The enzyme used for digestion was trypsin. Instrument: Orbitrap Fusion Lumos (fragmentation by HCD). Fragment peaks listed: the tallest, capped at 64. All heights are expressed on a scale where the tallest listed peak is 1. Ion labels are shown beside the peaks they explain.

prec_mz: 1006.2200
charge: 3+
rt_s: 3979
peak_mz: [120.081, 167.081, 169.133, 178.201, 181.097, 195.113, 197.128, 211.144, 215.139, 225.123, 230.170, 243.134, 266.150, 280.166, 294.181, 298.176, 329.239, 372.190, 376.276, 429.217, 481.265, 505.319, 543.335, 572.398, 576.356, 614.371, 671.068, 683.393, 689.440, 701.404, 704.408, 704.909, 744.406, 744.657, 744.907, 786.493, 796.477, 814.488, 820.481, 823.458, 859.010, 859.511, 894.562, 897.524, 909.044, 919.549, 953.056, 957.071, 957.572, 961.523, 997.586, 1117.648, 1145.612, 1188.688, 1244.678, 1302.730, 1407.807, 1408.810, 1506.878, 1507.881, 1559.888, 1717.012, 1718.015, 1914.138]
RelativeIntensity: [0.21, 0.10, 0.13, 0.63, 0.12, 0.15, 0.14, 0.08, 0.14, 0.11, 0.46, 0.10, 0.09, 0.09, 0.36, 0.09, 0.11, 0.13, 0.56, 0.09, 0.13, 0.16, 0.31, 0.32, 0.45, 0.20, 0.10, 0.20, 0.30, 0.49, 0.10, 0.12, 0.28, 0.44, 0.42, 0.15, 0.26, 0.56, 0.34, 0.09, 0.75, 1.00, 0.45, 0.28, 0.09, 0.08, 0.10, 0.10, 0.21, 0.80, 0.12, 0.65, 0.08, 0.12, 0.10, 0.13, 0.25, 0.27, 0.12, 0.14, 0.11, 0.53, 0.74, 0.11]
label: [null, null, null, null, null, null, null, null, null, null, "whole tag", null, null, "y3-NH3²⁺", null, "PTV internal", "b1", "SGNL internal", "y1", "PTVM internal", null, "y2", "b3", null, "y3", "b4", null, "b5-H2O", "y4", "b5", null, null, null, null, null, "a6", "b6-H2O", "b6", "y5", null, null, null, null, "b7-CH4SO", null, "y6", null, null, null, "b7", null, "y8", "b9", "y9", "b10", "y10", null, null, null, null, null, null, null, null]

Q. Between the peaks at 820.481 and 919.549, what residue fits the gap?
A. The peaks are 99.068 apart, matching valine (V) with residue mass 99.068.

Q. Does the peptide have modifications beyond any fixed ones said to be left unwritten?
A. Yes, the peptide has a TMT 6/10/11-plex tag on the N-terminus, oxidation on M7 and a TMT 6/10/11-plex tag on K25.

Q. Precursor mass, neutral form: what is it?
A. 3015.638 Da, i.e. (m/z − 1.00728) × 3.

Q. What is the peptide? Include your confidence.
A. (tmt)-VVDASIM(ox)PSVVSGNLNAPTVMIAEK(tmt) - almost certain, 99%